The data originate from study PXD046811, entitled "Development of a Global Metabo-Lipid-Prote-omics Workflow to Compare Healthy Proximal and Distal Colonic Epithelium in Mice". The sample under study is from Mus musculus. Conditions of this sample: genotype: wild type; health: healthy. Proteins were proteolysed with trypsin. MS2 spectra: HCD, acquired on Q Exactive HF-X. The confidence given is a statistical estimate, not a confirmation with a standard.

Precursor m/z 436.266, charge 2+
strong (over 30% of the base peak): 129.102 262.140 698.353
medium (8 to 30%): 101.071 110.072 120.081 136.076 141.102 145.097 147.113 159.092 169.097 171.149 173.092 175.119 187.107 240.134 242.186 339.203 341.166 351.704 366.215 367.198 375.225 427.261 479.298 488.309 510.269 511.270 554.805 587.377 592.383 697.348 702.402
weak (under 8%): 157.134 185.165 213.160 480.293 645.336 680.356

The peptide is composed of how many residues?
Residues: 8.

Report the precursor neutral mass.
Multiplying (m/z − 1.00728) by 2 gives a neutral mass of 870.517 Da.

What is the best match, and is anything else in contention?
1) QGVVLLKD (99%)

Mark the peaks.
a1 101.07, y2 262.14, b4-H2O 366.22, b4-NH3 367.20, y3 375.23, prec-H2O++ 427.26, b5-H2O 479.30, y4 488.31, y5 587.38, b6-H2O 592.38